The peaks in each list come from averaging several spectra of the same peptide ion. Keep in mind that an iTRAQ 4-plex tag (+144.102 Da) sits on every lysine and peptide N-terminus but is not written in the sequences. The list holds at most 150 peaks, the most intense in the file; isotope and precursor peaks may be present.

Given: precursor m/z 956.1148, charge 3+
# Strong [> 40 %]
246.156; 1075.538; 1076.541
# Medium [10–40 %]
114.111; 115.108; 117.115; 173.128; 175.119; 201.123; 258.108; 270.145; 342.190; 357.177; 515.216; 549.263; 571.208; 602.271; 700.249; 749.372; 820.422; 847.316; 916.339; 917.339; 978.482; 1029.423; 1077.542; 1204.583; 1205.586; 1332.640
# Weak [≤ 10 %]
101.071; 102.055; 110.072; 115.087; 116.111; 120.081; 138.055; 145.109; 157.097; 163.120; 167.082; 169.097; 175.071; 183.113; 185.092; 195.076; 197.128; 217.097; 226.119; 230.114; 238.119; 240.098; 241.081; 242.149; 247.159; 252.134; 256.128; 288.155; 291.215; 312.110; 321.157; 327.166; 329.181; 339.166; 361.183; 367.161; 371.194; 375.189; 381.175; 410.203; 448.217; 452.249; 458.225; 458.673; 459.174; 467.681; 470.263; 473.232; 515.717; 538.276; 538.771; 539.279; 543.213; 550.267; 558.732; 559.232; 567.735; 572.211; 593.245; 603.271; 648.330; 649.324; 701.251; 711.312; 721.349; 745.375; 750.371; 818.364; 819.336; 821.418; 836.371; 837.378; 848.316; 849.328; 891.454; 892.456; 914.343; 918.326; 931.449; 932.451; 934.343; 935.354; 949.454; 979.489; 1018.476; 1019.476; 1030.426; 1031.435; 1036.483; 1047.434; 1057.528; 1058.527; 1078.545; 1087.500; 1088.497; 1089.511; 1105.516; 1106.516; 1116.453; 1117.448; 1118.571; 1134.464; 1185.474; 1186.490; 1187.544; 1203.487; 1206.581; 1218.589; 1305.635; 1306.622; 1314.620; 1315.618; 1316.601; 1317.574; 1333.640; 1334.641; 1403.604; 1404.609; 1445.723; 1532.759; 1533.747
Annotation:
101.071  immonium Q
102.055  immonium E
114.111  reporter ion
115.108  reporter ion
116.111  reporter ion
117.115  reporter ion
120.081  immonium F
145.109  tag ion
157.097  internal PS-CO
167.082  internal PS-H2O
173.128  internal SI-CO
175.071  internal SS
175.119  y1
183.113  internal SI-H2O
185.092  internal PS
201.123  internal SI
230.114  internal SAA
238.119  internal PSA-H2O
240.098  internal QE-H2O
242.149  internal IQ
246.156  y2
247.159  y2 M+1
256.128  internal PSA
258.108  internal QE
270.145  internal SIS-H2O
288.155  internal SIS
312.110  b1
327.166  internal PSAA
329.181  internal SIQ
342.190  b2-H3PO4
361.183  y3
371.194  internal IQE
375.189  y7(2+)
448.217  y4
458.225  internal SIQE
473.232  b3-H3PO4
538.276  y11(2+)
538.771  y11(2+) M+1
539.279  y11(2+) M+2
543.213  a3
549.263  y5
550.267  y5 M+1
571.208  b3
572.211  b3 M+1
602.271  b4-H3PO4
603.271  b4-H3PO4 M+1
648.330  y6
649.324  y6 M+1
700.249  b4
701.251  b4 M+1
749.372  y7
750.371  y7 M+1
820.422  y8
821.418  y8 M+1
836.371  b6-H3PO4
837.378  b6-H3PO4 M+1
847.316  b5
848.316  b5 M+1
849.328  b5 M+2
891.454  y9
892.456  y9 M+1
916.339  b6-H2O
917.339  b6-H2O M+1
934.343  b6
935.354  b6 M+1
949.454  b7-H3PO4
978.482  y10
979.489  y10 M+1
1029.423  b7-H2O
1030.426  b7-H2O M+1
1031.435  b7-H2O M+2
1036.483  b8-H3PO4
1047.434  b7
1057.528  y11-H2O
1058.527  y11-H2O M+1
1075.538  y11
1076.541  y11 M+1
1077.542  y11 M+2
1078.545  y11 M+3
1116.453  b8-H2O
1117.448  b8-H2O M+1
1134.464  b8
1187.544  y12-NH3
1203.487  b9-H2O
1204.583  y12
1205.586  y12 M+1
1206.581  y12 M+2
1314.620  y13-H2O
1315.618  y13-NH3
1316.601  y13-NH3 M+1
1332.640  y13
1333.640  y13 M+1
1334.641  y13 M+2
1403.604  b11-H2O
1404.609  b11-H2O M+1
1445.723  y14
1532.759  y15
1533.747  y15 M+1
Candidate peptides:
1) S[Phospho]QMEFSISSLSIQEPSAATVTSDAR (99%)
Share of listed intensity explained: 82%
Protein: Uncharacterized protein C1orf198 homolog (Q8C3W1)
Position in protein: 130-154
Protein's organism: Mus musculus

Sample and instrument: The sample derives from Mus musculus. The fragmentation method was HCD.